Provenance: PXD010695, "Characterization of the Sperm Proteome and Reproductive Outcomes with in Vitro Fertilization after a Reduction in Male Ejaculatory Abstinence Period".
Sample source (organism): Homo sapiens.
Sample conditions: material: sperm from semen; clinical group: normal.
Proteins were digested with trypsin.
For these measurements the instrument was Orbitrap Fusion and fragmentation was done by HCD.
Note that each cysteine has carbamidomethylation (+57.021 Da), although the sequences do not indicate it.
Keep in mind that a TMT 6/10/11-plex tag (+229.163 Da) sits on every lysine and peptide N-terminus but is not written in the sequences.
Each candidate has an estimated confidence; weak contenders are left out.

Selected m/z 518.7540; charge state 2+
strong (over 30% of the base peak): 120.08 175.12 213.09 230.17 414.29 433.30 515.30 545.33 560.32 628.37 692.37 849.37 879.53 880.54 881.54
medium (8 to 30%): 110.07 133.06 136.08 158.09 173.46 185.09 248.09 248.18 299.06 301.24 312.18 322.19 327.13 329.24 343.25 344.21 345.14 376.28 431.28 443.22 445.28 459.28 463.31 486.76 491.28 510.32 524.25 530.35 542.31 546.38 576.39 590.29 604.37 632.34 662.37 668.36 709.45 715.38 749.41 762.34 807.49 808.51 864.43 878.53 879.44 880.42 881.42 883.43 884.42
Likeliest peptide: LAMM(ox)PDN - 99%
Molecular formula: C40[13C]4H74N9[15N]O14S2; Monoisotopic mass: 1035.4932 Da; Cleavages seen: 6 of 6; Source protein: Synaptogyrin-4 (SYNGR4, O95473); Stretches of unproven order: none
Peak annotations: [(133.06, "y1+"), (230.17, "tag ion"), (248.09, "y2+"), (327.13, "y3-H2O+"), (343.25, "b1+"), (345.14, "y3+"), (414.29, "b2+"), (486.76, "precursor-CH4SO++"), (545.33, "b3+"), (628.37, "b4-CH4SO+"), (692.37, "b4+")]